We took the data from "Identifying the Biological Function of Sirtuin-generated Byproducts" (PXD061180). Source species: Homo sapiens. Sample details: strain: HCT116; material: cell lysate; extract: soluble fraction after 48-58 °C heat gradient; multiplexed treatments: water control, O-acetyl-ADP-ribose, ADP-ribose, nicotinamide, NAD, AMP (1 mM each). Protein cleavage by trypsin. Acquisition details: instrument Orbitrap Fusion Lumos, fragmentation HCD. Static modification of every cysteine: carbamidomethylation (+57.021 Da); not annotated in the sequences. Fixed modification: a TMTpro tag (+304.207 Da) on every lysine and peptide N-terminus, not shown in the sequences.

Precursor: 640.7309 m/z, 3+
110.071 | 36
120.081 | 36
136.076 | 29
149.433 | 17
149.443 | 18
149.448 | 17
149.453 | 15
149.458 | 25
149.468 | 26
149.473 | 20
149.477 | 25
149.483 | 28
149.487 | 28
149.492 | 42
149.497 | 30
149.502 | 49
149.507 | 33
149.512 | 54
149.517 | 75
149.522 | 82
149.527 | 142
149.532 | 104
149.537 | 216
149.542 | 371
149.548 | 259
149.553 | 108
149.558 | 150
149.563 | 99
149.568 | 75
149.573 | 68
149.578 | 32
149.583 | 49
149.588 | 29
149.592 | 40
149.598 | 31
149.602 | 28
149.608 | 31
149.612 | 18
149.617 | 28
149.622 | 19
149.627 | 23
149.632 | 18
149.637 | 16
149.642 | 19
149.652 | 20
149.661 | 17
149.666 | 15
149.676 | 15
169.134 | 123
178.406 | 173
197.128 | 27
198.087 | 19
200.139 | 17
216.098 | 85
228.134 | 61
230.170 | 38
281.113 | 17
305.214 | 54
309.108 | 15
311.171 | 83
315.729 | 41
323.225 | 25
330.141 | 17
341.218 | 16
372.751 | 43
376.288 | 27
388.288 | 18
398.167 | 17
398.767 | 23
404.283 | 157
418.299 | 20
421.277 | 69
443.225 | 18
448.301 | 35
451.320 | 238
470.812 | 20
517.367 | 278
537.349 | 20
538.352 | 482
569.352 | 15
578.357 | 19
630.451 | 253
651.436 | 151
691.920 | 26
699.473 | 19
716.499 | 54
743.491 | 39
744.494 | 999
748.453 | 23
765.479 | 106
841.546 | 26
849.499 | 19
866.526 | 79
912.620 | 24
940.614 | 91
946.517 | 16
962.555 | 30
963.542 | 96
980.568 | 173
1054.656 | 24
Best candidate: VILNPVNTNLSK
Probability: 99%
Not ruled out: none in contention
PTMs: only the fixed ones | Elemental formula: C74[13C]14H152N18[15N]4O24 | Bonds covered: 11 of 11 | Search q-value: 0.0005 | Source protein: Kinesin-like protein KIF13B (KIF13B, Q9NQT8) | Position in protein: 35-46 | Precursor neutral mass: 1919.171 Da | Residues whose order the peaks leave open: none
Peak identities: 451.320 y1; 538.352 y2; 651.436 y3; 765.479 y4; 866.526 y5; 980.568 y6; 404.283 b1; 517.367 b2; 630.451 b3; 744.494 b4; 841.546 b5; 940.614 b6; 1054.656 b7; 748.453 y4-NH3; 849.499 y5-NH3; 962.555 y6-H2O; 963.542 y6-NH3; 376.288 a1; 716.499 a4; 912.620 a6; 169.134 internal PV-CO; 197.128 internal PV; 198.087 internal NT-H2O; 200.139 internal LN-CO; 216.098 internal NT; 228.134 internal LN; 311.171 internal NPV; 330.141 internal NTN; 341.218 internal ILN; 443.225 internal NTNL; 305.214 intact tag